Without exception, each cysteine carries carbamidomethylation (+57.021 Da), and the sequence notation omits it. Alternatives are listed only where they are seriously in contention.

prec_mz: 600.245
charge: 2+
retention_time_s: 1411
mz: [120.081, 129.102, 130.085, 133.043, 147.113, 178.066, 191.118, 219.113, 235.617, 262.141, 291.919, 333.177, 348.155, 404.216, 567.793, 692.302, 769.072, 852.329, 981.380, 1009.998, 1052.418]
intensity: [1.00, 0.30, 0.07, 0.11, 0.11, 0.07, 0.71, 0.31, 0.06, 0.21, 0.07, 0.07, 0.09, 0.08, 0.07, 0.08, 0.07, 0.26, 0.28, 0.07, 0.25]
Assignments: 120.08 imm. F, 129.10 y1-H2O, 130.09 y1-NH3, 133.04 imm. C(cam), 147.11 y1, 191.12 a2, 219.11 b2, 262.14 y2, 333.18 y3, 348.16 b3, 404.22 y4, 692.30 y6, 852.33 y7, 981.38 y8, 1052.42 y9
Potential peptides:
1) FAECCQAADK [0.99]
Chemical formula: C48H74N14O18S2
Intensity explained: 91%
Backbone bonds with an ion: 8 of 9
Neutral mass: 1198.475 Da

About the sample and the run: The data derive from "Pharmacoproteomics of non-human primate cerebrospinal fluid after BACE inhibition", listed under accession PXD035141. Sample organism: Macaca mulatta. Sample conditions: material: cerebrospinal fluid. Proteolysis: trypsin. Tandem mass spectra were obtained on Q Exactive by means of HCD fragmentation.